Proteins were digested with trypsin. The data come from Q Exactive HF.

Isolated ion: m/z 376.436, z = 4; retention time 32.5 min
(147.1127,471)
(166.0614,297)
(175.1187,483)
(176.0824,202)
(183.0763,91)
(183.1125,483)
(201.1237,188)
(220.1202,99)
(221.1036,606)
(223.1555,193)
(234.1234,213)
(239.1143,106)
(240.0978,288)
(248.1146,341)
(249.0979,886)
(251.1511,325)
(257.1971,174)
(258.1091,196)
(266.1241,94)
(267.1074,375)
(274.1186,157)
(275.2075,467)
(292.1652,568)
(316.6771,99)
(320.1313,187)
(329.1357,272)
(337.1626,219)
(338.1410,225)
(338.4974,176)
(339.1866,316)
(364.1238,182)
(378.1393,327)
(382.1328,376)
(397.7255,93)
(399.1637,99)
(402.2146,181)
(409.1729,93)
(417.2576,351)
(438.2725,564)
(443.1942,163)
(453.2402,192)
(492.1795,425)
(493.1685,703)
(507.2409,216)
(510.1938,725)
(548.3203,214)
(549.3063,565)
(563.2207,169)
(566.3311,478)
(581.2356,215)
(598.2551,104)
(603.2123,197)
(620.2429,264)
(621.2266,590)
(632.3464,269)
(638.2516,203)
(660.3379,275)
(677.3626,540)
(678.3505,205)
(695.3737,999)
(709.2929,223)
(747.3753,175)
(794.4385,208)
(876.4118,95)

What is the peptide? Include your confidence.
AQHEDQVEQYKK (confident)

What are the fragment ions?
y1 = 147.1127; b2-NH3 = 183.0763; y2-H2O = 257.1971; y2 = 275.2075; b3 = 337.1626; y5-H2O++ = 339.1866; y6++ = 397.7255; y3 = 438.2725; y7-NH3++ = 453.2402; int QHED = 510.1938; y4-H2O = 548.3203; y4-NH3 = 549.3063; b5-H2O = 563.2207; y4 = 566.3311; b5 = 581.2356; y5-H2O = 677.3626; y5-NH3 = 678.3505; y5 = 695.3737; b6 = 709.2929; y6 = 794.4385